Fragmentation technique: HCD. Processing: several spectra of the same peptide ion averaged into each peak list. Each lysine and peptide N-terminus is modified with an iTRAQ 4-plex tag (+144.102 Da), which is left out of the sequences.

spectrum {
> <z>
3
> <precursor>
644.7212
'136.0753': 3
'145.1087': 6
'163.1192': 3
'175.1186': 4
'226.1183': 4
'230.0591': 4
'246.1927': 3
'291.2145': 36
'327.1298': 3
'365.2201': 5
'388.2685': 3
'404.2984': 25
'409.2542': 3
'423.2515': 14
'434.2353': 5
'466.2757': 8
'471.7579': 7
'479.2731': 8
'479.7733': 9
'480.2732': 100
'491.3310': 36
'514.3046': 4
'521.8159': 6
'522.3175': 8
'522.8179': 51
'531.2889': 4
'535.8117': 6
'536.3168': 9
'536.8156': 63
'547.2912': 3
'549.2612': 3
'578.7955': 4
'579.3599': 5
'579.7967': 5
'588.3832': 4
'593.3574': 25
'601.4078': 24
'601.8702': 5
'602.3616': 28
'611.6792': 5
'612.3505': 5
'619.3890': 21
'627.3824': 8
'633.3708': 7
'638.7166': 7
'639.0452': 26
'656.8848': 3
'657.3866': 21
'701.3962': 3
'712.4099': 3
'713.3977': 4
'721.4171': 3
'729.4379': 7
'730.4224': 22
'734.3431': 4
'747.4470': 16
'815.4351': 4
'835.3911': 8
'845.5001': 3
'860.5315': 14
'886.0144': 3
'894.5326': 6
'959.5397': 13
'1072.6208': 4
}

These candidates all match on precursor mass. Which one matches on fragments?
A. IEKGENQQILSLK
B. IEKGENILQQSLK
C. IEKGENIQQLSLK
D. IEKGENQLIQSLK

B. Matching the b and y ions to the spectrum gives 8 for A, 15 for B, 11 for C and 10 for D.

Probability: 0.99
What each peak is:
  480.2732 b6²⁺
  536.8156 b7²⁺
  291.2145 y1
  491.3310 y3
  602.3616 y4-NH3
  639.0452 precursor-NH3³⁺
  593.3574 b8²⁺
  404.2984 y2
  730.4224 y5-NH3
  619.3890 y4
  657.3866 b9²⁺
  747.4470 y5
  423.2515 b5²⁺
  860.5315 y6
  959.5397 b6
  638.7166 precursor-H2O³⁺
  729.4379 y5-H2O
  471.7579 b6-NH3²⁺
  145.1087 intact tag
  365.2201 y5-H2O²⁺
  1072.6208 b7
  712.4099 b10-H2O²⁺
  721.4171 b10²⁺
  845.5001 b5